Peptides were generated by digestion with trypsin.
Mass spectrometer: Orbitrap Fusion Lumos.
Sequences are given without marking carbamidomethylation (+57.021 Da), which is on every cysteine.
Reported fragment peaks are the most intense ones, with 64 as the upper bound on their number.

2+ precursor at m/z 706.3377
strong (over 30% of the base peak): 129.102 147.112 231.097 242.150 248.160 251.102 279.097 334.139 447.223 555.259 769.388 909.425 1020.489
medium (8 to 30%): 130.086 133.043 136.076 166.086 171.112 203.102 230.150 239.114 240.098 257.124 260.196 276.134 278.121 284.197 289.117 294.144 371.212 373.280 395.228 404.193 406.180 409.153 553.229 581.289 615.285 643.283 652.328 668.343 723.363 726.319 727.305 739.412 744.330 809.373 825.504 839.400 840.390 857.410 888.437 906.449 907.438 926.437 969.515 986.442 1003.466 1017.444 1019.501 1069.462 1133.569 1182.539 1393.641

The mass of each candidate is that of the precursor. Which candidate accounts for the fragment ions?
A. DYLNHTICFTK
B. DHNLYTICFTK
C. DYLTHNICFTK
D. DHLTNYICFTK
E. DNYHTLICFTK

A, that is, DYLNHTICFTK.

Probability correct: 99%
Fragment matches: 147.11 -> y1 +K, 248.16 -> y2 +T, 395.23 -> y3 +F, 555.26 -> y4 +C, 668.34 -> y5 +I, 769.39 -> y6 +T, 906.45 -> y7 +H, 1020.49 -> y8 +N, 1133.57 -> y9 +L, 279.10 -> b2 +DY, 643.28 -> b5 +LNH, 744.33 -> b6 +T, 857.41 -> b7 +I, 1017.44 -> b8 +C, 129.10 -> y1-18, 130.09 -> y1-17, 230.15 -> y2-18, 888.44 -> y7-18, 1003.47 -> y8-17, 726.32 -> b6-18, 727.31 -> b6-17, 839.40 -> b7-18, 840.39 -> b7-17, 251.10 -> a2, 615.29 -> a5, 239.11 -> HT internal, 409.15 -> CFT internal, 133.04 -> imm C(cam), 136.08 -> imm Y